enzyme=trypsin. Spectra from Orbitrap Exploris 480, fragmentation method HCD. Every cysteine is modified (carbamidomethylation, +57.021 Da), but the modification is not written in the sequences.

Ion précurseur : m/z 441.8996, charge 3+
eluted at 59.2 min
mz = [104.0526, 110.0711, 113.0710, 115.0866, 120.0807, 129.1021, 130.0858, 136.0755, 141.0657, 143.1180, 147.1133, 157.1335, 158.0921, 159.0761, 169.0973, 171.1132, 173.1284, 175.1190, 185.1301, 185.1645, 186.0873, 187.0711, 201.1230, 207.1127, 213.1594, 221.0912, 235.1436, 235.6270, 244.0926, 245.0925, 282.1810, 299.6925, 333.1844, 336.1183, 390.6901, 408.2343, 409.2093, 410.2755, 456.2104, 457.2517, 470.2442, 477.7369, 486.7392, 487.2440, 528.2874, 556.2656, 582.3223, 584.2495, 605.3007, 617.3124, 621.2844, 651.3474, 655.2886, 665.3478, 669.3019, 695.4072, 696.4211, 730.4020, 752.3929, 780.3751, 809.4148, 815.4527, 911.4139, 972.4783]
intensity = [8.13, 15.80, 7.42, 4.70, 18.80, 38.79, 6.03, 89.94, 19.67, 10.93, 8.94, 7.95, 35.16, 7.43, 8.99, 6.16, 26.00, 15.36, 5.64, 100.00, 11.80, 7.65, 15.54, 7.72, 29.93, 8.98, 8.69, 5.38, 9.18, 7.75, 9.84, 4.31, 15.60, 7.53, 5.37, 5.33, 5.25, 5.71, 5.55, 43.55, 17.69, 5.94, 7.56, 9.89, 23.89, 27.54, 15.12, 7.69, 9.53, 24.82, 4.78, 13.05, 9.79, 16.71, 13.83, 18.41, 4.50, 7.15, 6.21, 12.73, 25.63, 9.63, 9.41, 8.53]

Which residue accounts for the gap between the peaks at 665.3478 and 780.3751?
Spacing 115.0273 -> aspartate (D), residue mass 115.0269.

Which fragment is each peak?
y1 +R	175.1190
y4 +PGQ	457.2517
y5 +A	528.2874
y6 +H	665.3478
y7 +D	780.3751
y7(2+)	390.6901
y8 +M	911.4139
y8(2+)	456.2104
y10(2+) +SL	556.2656
b2 +LV	213.1594
y1-NH3	158.0921
b3-H2O	282.1810
a2	185.1645
immonium M	104.0526
immonium H	110.0711

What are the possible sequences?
{"LVSLMDHAPGQR": "99%"}

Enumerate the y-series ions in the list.
y1, y4, y5, y6, y7, y8 and y10.